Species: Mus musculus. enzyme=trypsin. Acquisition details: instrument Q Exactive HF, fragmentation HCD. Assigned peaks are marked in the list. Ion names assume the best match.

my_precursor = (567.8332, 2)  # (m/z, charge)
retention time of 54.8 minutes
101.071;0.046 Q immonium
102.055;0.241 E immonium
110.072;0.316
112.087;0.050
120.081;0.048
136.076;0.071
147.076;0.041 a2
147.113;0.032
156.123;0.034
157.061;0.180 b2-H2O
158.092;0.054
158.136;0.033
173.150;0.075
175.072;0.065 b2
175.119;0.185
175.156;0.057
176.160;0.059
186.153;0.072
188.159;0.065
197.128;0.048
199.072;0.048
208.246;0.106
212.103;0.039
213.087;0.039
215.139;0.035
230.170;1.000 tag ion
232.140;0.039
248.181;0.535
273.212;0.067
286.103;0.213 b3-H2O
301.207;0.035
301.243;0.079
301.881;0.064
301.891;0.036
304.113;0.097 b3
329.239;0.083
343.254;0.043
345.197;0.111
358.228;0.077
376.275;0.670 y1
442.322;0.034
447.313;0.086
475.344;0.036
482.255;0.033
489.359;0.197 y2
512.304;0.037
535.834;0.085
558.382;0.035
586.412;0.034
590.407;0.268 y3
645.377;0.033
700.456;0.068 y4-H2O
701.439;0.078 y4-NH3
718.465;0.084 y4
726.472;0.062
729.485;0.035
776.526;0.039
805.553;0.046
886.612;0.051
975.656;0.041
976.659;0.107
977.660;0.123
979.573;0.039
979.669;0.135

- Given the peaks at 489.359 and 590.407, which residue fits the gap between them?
  Observed 101.048, residue mass 101.048, matched to threonine (T).

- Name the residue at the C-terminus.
  Lysine (K).

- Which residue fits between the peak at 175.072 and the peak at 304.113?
  Between the peaks lies a gap of 129.041, matching glutamate (E), for which the residue mass is 129.043.

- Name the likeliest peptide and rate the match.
  SSELQTIK(tmt)
Match confidence: very strong, 99%

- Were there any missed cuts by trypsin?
  No, none.